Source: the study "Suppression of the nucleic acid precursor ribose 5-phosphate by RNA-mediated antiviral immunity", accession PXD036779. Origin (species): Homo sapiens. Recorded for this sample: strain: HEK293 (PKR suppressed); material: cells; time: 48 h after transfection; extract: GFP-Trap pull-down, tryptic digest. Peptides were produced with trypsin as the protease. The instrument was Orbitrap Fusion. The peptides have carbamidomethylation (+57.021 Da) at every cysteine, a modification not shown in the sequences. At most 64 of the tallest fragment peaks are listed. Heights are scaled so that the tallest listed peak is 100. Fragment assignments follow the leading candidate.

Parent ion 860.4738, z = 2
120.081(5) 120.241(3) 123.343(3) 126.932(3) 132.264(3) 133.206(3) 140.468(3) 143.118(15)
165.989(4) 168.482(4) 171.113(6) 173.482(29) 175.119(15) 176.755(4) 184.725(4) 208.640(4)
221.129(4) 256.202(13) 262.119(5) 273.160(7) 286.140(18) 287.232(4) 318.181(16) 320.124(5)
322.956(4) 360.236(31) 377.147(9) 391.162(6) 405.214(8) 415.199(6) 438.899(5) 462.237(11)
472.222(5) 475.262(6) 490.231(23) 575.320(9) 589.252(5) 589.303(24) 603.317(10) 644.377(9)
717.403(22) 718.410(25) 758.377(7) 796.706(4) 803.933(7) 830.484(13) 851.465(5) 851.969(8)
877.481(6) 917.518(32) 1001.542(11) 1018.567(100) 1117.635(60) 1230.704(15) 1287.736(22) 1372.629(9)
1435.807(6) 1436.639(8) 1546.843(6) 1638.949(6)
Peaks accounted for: y1 +R at 175.119, y3 +GK at 360.236, y4 +D at 475.262, y5 +N at 589.303, y6 +K at 717.403, y7 +L at 830.484, y8 +S at 917.518, y9 +T at 1018.567, y10 +V at 1117.635, y12 +GL at 1287.736, y12²⁺ at 644.377, y15²⁺ +GDF at 803.933, b2 +IG at 171.113, b3 +D at 286.140, b5 +FG at 490.231, b6 +L at 603.317, y9-NH3 at 1001.542, b4-H2O at 415.199, b5-H2O at 472.222, a2 at 143.118, a5 at 462.237, a6 at 575.320, precursor-H2O²⁺ at 851.465, precursor-NH3²⁺ at 851.969, int. FGL at 318.181, int. GDF at 320.124, int. GDFG at 377.147, imm. F at 120.081
Best hit: IGDFGLVTSLKNDGKR
Assignment confidence: confident, 99%
Elemental formula: C75H126N22O24
Calculated monoisotopic mass: 1718.9315 Da
From protein: Interferon-induced, double-stranded RNA-activated protein kinase (EIF2AK2, P19525)
Position in protein: 430-445